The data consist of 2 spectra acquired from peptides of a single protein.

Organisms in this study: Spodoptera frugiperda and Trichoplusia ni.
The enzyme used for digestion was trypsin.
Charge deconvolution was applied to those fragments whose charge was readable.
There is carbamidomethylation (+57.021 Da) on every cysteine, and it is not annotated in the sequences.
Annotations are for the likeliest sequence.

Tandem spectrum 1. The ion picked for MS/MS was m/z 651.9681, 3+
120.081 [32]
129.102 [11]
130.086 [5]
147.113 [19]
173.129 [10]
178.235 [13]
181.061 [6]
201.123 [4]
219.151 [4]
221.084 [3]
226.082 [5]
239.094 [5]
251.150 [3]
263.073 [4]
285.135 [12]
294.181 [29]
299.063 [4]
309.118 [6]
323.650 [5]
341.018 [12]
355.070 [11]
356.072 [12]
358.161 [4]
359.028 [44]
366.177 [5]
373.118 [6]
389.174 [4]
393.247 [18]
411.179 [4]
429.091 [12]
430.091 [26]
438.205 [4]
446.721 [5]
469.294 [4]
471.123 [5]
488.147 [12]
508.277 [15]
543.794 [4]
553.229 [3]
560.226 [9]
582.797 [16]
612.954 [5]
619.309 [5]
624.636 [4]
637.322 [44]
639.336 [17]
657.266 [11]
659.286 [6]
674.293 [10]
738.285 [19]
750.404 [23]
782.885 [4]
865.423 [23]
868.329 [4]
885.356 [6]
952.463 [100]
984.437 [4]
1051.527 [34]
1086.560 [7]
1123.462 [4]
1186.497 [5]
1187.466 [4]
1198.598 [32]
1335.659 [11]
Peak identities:
- 147.113: y1
- 294.181: y2
- 393.247: y3
- 508.277: y4
- 637.322: y5
- 750.404: y6
- 865.423: y7
- 952.463: y8
- 1051.527: y9
- 1198.598: y10
- 1335.659: y11
- 659.286: b11^2
- 129.102: y1-18
- 130.086: y1-17
- 619.309: y5-18
- 226.082: b2-18
- 373.118: b3-18
- 488.147: b4-18
- 738.285: b6-18
- 885.356: b7-18
- 984.437: b8-18
- 1186.497: b10-18
- 1187.466: b10-17
- 251.150: internal IH
- 285.135: internal HF
- 358.161: internal DIE
- 366.177: internal DIH
- 120.081: imm F
Putative peptide: ENM(ox)DIHFVSDIEDVFK, near certain

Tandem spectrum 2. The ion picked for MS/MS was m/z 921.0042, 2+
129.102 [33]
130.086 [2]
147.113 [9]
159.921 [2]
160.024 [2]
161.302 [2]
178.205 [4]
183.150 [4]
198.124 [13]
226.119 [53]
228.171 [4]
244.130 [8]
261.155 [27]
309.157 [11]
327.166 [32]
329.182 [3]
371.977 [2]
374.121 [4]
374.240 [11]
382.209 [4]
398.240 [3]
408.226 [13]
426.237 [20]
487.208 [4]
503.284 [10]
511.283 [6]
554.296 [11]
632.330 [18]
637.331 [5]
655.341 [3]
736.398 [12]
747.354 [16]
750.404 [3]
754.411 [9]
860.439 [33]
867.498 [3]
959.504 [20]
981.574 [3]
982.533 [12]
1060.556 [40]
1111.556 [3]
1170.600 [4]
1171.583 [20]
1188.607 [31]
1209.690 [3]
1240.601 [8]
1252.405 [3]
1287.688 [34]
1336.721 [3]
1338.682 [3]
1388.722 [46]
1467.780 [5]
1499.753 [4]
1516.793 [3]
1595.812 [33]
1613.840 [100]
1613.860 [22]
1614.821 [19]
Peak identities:
- 147.113: y1
- 261.155: y2
- 374.240: y3
- 503.284: y4
- 632.330: y5
- 747.354: y6
- 860.439: y7
- 959.504: y8
- 1060.556: y9
- 1188.607: y10
- 1287.688: y11
- 1388.722: y12
- 1516.793: y13
- 1613.840: y14
- 228.171: b2
- 981.574: b9
- 1209.690: b11
- 1467.780: b13
- 129.102: y1-18
- 130.086: y1-17
- 244.130: y2-17
- 1170.600: y10-18
- 1171.583: y10-17
- 1499.753: y13-17
- 1595.812: y14-18
- 198.124: internal PQ-28
- 226.119: internal PQ
- 309.157: internal PQT-18
- 327.166: internal PQT
- 329.182: internal QTV
- 374.121: internal DEE
- 426.237: internal VPQT
- 487.208: internal IDEE
- 554.296: internal PQTVQ
- 655.341: internal PQTVQT
Putative peptide: KVPQTVQTVIDEELNK, near certain

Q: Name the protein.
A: Lon protease homolog, mitochondrial (LOC113493795, A0A7E5VH18, Trichoplusia ni).

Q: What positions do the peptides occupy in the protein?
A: KVPQTVQTVIDEELNK (433-448), ENMDIHFVSDIEDVFK (931-946).

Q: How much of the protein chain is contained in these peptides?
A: covered=32; length=957 residues; coverage=3%